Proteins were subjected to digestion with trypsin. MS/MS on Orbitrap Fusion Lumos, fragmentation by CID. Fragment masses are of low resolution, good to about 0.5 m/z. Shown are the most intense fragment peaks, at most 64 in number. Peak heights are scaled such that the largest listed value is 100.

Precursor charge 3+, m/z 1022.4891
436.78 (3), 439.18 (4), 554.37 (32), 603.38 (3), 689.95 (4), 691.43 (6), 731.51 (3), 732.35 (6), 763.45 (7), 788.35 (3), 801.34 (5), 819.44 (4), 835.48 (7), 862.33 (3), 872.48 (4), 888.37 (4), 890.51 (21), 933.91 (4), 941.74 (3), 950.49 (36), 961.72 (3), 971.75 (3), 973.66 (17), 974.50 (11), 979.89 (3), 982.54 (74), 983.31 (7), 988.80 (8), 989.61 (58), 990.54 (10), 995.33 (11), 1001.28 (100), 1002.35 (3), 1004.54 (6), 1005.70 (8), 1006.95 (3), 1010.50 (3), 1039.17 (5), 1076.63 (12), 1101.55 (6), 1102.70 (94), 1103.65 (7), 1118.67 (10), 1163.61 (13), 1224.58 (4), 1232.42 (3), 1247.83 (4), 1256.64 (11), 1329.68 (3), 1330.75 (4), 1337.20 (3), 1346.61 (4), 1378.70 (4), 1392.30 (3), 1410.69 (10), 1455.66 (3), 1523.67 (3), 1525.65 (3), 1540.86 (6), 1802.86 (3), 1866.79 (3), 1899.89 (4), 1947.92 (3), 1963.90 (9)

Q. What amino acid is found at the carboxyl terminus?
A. R = arginine.

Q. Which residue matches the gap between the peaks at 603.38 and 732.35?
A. A difference of 128.97 is observed; it matches glutamate (E), residue mass 129.04.

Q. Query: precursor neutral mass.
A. Result 3064.445 Da; calc: (m/z − 1.00728) × 3.

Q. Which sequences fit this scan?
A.
- [+229.1629]-EMLESAVLPPEDM[+15.9949]SQSGPSGSHPQGPR, very strong

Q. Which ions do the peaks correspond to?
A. 554.37 (y5), 691.43 (y6), 835.48 (y8), 1076.63 (y11), 1163.61 (y12), 1378.70 (y14), 689.95 (y14++), 1525.65 (y15), 763.45 (y15++), 1866.79 (y18), 933.91 (y18++), 1963.90 (y19), 982.54 (y19++), 1039.17 (y20++), 1232.42 (y24++), 603.38 (b3), 732.35 (b4), 819.44 (b5), 890.51 (b6), 989.61 (b7), 1102.70 (b8), 1540.86 (b12), 995.33 (b16++), 1256.64 (b22++), 973.66 (y19-H2O++), 872.48 (b6-H2O), 1247.83 (b22-H2O++), 990.54 (b7 isotope), 1103.65 (b8 isotope)